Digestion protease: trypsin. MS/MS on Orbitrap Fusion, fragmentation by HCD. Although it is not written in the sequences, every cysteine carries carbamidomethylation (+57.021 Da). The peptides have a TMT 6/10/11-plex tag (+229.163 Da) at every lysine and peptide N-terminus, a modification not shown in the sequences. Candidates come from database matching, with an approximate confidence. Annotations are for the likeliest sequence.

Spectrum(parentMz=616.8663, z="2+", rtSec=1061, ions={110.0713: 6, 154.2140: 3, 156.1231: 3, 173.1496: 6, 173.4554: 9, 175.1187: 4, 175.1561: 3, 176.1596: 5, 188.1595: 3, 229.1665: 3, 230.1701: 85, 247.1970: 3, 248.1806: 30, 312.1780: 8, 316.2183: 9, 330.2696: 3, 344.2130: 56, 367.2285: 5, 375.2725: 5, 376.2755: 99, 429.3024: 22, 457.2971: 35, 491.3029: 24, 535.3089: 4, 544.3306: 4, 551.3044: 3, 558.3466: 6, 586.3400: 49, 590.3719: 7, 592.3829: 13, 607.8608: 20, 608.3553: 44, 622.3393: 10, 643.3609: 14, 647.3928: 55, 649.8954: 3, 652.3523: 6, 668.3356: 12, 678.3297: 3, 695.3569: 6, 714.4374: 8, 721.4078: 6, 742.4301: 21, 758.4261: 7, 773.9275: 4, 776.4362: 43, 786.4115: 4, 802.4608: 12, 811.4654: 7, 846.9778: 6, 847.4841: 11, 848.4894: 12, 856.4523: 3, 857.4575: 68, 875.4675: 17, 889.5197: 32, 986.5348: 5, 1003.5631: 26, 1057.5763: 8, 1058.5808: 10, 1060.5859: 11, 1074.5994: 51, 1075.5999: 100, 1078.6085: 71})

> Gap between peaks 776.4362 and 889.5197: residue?
The two peaks differ by 113.0835; this matches leucine or isoleucine (L/I), residue mass 113.0841.

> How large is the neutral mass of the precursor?
(m/z − 1.00728) × 2 = 1231.718 Da.

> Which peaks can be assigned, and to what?
| m/z | ion |
|---|---|
| 376.2755 | y1 +K |
| 491.3029 | y2 +D |
| 590.3719 | y3 +V |
| 647.3928 | y4 +G |
| 776.4362 | y5 +E |
| 889.5197 | y6 +I |
| 344.2130 | b1 +N |
| 457.2971 | b2 +I |
| 586.3400 | b3 +E |
| 643.3609 | b4 +G |
| 742.4301 | b5 +V |
| 857.4575 | b6 +D |
| 758.4261 | y5-18 |
| 316.2183 | a1 |
| 429.3024 | a2 |
| 558.3466 | a3 |
| 714.4374 | a5 |
| 607.8608 | p-18^2 |
| 608.3553 | p-17^2 |
| 230.1701 | whole tag |

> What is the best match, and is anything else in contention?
{"NIEGVDK": "confident, 99%"}

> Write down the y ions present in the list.
y1, y2, y3, y4, y5 and y6.

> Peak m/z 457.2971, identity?
At m/z 457.2971: b2, corresponding to the first 2 residues (NI), charge 1+.

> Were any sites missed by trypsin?
The peptide contains none.